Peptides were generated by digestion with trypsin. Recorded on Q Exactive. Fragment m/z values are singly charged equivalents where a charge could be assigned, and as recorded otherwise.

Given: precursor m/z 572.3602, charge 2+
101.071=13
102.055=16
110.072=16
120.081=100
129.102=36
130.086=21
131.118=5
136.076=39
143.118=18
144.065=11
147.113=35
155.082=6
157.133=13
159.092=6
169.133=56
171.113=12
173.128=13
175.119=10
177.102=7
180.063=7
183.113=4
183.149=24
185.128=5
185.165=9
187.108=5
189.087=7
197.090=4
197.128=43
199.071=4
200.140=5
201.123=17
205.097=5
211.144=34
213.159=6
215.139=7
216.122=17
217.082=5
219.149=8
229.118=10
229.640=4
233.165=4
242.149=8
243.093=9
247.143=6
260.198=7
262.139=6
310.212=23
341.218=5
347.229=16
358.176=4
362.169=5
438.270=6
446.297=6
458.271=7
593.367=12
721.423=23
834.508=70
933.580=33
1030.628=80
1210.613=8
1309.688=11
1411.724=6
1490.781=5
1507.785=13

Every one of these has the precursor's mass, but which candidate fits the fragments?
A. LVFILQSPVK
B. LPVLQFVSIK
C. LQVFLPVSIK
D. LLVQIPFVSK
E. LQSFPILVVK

Candidate B. Looking at matched b and y ions, we get 3 for A, 11 for B, 7 for C, 2 for D and 3 for E.

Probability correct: 0.99
Fragment annotation:
* 120.081 = F immonium
* 1030.628 = y9
* 834.508 = y7
* 169.133 = PV-CO internal
* 197.128 = PV internal
* 129.102 = y1-H2O
* 147.113 = y1
* 211.144 = b2
* 933.580 = y8
* 183.149 = a2
* 721.423 = y6
* 310.212 = b3
* 130.086 = y1-NH3
* 201.123 = SI internal
* 347.229 = y3
* 173.128 = SI-CO internal
* 101.071 = Q immonium
* 593.367 = y5
* 185.165 = VL-CO internal
* 219.149 = FV-CO internal
* 242.149 = LQ internal
* 260.198 = y2
* 438.270 = PVLQ internal
* 213.159 = VL internal
* 446.297 = y4
* 247.143 = FV internal
* 341.218 = VLQ internal
* 187.108 = VS internal
* 183.113 = SI-H2O internal